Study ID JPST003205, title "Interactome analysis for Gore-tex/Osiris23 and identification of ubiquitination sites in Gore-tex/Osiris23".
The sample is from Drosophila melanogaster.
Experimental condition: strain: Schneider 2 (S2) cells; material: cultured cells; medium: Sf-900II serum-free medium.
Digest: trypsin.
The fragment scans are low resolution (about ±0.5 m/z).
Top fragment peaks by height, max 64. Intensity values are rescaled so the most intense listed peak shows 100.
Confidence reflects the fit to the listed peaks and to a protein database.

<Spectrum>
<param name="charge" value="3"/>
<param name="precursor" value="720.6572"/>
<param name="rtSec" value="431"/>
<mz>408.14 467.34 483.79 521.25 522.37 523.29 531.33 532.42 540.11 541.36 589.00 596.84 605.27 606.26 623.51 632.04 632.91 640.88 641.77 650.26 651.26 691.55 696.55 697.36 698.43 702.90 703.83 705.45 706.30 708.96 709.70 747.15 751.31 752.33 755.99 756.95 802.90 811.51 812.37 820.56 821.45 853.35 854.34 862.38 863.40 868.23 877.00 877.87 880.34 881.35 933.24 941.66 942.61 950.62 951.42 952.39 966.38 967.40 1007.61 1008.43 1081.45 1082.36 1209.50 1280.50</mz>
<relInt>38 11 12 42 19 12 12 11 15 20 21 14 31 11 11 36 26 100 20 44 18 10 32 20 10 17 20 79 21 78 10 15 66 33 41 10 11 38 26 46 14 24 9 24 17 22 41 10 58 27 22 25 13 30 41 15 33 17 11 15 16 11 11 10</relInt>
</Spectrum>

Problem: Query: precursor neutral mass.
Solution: Multiplying (m/z − 1.00728) by 3 gives a neutral mass of 2158.950 Da.

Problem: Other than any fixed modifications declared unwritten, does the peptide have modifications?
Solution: Yes, oxidation on M4 and oxidation on M16.

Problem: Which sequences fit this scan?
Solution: KFDM(ox)NSNIDQAETEIM(ox)NK, 99%

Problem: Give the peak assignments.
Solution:
  408.14 y3
  521.25 y4
  650.26 y5
  751.31 y6
  880.34 y7
  951.42 y8
  540.11 y9++
  853.35 b7
  966.38 b8
  483.79 b8++
  1081.45 b9
  541.36 b9++
  1209.50 b10
  605.27 b10++
  1280.50 b11
  640.88 b11++
  705.45 b12++
  755.99 b13++
  820.56 b14++
  877.00 b15++
  950.62 b16++
  862.38 y7-H2O
  531.33 y9-H2O++
  811.51 b14-H2O++ or y14++
  1007.61 b17++ or y17-H2O++
  522.37 y4 iso1
  651.26 y5 iso1
  752.33 y6 iso1
  854.34 b7 iso1
  863.40 y7-H2O iso1
  881.35 y7 iso1
  952.39 y8 iso1
  967.40 b8 iso1
  1082.36 b9 iso1

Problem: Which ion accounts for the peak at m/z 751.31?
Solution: The signal at m/z 751.31 is annotated y6: the last 6 residues (TEIMNK), charge 1+.